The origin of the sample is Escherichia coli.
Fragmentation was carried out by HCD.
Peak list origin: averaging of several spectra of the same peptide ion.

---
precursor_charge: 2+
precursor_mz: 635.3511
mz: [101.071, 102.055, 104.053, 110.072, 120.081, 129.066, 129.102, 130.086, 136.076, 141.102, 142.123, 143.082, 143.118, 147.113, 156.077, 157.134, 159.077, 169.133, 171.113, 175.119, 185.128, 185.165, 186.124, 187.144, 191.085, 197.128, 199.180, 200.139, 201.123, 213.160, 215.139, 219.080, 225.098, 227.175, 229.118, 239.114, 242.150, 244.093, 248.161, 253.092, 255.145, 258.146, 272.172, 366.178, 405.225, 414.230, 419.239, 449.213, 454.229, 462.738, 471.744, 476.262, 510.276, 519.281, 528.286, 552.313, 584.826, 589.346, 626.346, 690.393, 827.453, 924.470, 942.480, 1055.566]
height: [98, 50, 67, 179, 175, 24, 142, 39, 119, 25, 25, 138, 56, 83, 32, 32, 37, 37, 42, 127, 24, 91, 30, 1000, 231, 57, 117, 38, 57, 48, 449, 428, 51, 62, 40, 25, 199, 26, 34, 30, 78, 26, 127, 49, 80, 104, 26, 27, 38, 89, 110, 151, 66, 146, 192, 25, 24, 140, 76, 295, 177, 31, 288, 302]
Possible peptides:
1. TILN[Deamidated]HTLGFPR, medium
2. TIIN[Deamidated]HTLGFPR, very low
Peaks accounted for for the leading candidate:
m/z 175.119: y1+
m/z 272.172: y2+
m/z 419.239: y3+
m/z 476.262: y4+
m/z 589.346: y5+
m/z 690.393: y6+
m/z 827.453: y7+
m/z 414.230: y7++
m/z 942.480: y8+
m/z 471.744: y8++
m/z 1055.566: y9+
m/z 528.286: y9++
m/z 584.826: y10++
m/z 215.139: b2+
m/z 255.145: y2-NH3+
m/z 405.225: y7-H2O++
m/z 924.470: y8-H2O+
m/z 462.738: y8-H2O++
m/z 519.281: y9-H2O++
m/z 197.128: b2-H2O+
m/z 187.144: a2+
m/z 626.346: precursor-H2O++
m/z 143.118: internal-LG-CO
m/z 171.113: internal-LG
m/z 199.180: internal-IL-CO
m/z 201.123: internal-LN[Deamidated]-CO
m/z 225.098: internal-N[Deamidated]H-CO
m/z 227.175: internal-IL
m/z 229.118: internal-LN[Deamidated]
m/z 239.114: internal-HT
m/z 253.092: internal-N[Deamidated]H
m/z 366.178: internal-LN[Deamidated]H
m/z 110.072: imm. H
m/z 120.081: imm. F